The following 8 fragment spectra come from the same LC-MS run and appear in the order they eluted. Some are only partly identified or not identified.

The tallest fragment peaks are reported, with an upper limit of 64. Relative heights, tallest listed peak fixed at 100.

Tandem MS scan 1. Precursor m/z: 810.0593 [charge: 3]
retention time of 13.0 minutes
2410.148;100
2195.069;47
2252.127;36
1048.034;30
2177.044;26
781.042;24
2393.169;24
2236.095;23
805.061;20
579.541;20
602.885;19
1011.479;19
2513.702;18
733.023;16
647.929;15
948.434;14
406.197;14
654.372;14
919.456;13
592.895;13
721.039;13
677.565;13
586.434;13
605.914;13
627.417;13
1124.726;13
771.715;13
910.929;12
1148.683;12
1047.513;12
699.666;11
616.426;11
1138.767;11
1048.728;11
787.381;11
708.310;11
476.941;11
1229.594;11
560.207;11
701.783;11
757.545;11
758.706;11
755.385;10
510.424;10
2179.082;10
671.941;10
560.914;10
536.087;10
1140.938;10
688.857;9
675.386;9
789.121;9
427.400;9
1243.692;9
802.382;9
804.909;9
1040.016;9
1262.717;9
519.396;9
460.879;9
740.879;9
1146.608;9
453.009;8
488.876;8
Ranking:
#1 QSQQGSRGQNRPGVQTQGQATGSA [75%]
Identified fragments: 406.20 y5, 948.43 y10, 1047.51 y11, 740.88 b14^2+, 804.91 b15^2+, 919.46 b17^2+, 2195.07 b21, 2252.13 b22, 802.38 y9-H2O, 910.93 b17-NH3^2+, 2177.04 b21-H2O

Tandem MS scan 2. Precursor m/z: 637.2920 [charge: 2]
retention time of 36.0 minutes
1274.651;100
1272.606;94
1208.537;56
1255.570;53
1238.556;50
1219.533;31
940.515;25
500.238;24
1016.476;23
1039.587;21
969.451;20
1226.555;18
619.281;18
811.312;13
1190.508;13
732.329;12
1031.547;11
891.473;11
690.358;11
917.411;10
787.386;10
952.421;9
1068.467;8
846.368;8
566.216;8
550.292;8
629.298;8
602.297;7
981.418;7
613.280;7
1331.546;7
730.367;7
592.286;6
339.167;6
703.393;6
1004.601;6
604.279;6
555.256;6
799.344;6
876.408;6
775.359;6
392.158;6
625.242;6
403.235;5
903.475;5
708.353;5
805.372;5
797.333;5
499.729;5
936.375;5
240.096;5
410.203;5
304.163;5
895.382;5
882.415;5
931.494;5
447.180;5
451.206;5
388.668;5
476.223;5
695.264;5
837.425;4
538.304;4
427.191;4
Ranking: no peptide assigned

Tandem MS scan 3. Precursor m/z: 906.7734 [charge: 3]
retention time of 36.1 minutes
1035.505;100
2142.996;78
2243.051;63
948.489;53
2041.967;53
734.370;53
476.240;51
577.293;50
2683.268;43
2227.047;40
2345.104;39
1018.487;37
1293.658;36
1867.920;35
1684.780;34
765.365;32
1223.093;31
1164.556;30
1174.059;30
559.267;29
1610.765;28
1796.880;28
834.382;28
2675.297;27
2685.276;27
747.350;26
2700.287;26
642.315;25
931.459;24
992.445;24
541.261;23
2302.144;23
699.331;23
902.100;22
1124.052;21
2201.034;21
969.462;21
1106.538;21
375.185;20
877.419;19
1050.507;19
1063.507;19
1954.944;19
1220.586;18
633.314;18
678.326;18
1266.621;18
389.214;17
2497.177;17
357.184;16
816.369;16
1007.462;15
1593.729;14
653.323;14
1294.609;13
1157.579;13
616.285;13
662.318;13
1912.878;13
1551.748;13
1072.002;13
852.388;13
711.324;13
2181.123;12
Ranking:
#1 STSVTTTSSASVTTTSNASGRRTSDVR as its M+1 isotope [25%]
#2 STSVTTTSSASVTTTSN(deam)ASGRRTSDVR [15%]
Identified fragments for the leading candidate: 389.21 y3, 653.32 y12^2+, 375.19 b4, 476.24 b5, 577.29 b6, 678.33 b7, 765.37 b8, 852.39 b9, 1684.78 b18, 357.18 b4-H2O, 559.27 b6-H2O, 747.35 b8-H2O, 834.38 b9-H2O, 992.45 b11-H2O

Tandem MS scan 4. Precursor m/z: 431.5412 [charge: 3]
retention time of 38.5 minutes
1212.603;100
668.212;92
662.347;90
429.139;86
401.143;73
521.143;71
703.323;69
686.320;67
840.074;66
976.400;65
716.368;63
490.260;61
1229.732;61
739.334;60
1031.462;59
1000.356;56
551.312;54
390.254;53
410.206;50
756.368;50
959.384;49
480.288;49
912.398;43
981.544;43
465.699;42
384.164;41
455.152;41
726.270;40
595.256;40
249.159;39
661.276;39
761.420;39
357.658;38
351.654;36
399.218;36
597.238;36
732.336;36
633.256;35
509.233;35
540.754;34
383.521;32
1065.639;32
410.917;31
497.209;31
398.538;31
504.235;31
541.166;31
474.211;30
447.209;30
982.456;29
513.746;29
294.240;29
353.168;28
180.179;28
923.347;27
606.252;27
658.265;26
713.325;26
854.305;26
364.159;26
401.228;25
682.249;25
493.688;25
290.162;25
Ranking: unassigned

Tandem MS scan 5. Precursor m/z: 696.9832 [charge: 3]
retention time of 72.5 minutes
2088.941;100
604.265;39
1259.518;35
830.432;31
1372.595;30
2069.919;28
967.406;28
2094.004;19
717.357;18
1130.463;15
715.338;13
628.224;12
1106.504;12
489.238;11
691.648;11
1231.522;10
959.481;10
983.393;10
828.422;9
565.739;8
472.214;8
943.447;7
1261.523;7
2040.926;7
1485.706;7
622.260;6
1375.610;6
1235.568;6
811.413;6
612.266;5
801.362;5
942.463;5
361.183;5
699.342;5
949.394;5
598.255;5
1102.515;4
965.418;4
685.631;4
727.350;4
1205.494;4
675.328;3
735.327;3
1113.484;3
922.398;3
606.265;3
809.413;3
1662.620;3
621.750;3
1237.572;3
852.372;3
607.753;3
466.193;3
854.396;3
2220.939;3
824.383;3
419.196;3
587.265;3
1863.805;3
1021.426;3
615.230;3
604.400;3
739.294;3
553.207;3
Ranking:
#1 RAEDGSVIDYELIDQDAR, carrying an aluminium ion in place of three protons (+23.958 Da) at an undetermined site [90%]
Identified fragments: 361.18 y3, 489.24 y4, 604.27 y5, 717.36 y6, 830.43 y7, 959.48 y8, 1237.57 y10, 739.29 b7, 852.37 b8, 967.41 b9, 1130.46 b10, 565.74 b10^2+, 1259.52 b11, 1372.60 b12, 1485.71 b13, 922.40 b16^2+, 472.21 y4-NH3, 699.34 y6-H2O, 942.46 y8-NH3, 949.39 b9-H2O, 621.75 b11-NH3^2+, 824.38 a8, 1231.52 a11, 2088.94 p

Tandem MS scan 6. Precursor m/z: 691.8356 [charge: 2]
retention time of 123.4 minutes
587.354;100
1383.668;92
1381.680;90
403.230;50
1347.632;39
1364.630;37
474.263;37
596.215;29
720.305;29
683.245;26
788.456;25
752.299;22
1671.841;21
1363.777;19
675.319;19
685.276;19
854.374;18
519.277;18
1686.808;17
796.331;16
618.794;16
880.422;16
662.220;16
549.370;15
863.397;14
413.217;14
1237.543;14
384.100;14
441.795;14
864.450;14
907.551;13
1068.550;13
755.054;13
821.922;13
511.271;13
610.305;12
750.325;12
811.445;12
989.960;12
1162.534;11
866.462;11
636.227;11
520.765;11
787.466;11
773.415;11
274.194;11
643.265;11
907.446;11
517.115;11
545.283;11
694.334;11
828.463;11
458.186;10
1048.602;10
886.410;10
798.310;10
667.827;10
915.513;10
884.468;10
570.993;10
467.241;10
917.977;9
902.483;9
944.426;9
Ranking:
#1 DLDLDSIIAEVR and an aluminium ion in place of three protons (+23.958 Da), position not fixed by the fragments [90%]
Identified fragments: 403.23 y3, 474.26 y4, 587.35 y5, 787.47 y7, 902.48 y8, 596.22 b5, 683.25 b6, 796.33 b7

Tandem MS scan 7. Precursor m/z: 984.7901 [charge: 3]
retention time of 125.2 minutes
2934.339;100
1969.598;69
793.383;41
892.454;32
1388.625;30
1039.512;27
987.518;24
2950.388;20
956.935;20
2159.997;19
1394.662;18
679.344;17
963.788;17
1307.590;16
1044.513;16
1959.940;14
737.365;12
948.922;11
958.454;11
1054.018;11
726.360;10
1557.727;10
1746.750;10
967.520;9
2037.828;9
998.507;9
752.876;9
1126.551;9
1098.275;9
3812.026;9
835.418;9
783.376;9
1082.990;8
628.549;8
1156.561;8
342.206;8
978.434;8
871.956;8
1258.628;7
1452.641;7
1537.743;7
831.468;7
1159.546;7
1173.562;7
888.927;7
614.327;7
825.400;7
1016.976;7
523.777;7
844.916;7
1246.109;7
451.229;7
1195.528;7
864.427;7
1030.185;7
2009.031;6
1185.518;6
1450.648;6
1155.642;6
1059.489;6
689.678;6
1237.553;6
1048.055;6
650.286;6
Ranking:
#1 QVHPDTGISSK(carb)AMGIM(ox)NSFVNDIFER [35%]
Identified fragments: 451.23 y3, 679.34 y5, 793.38 y6, 892.45 y7, 1039.51 y8, 1126.55 y9, 1557.73 y13, 783.38 b15^2+, 2160.00 b20, 1237.55 y22-NH3^2+, 948.92 b18-NH3^2+

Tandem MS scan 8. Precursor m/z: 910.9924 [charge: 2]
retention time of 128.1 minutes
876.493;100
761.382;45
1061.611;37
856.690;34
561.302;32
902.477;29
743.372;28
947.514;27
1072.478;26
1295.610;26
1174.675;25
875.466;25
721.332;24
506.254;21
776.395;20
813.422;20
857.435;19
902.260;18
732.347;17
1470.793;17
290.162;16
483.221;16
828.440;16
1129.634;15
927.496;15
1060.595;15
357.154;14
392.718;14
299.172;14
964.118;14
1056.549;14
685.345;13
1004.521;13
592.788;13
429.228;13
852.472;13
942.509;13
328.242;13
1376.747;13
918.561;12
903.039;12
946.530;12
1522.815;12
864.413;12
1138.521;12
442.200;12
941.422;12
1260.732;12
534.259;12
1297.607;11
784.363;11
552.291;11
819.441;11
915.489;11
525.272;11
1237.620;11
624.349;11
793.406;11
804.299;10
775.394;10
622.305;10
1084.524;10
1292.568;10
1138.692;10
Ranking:
#1 VQAFDSLLAGPVAEYLK [85%]
Identified fragments: 876.49 y8, 947.51 y9, 1060.60 y10, 1260.73 y12, 1522.82 y14, 299.17 b3, 761.38 b7, 743.37 b7-H2O, 857.44 b8-NH3, 927.50 b9-H2O, 902.48 p-NH3^2+

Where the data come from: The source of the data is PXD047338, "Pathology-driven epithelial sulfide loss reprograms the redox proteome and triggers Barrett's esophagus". The sample material stems from Homo sapiens. Peptides were produced with trypsin as the protease. Instrument = timsTOF Pro 2.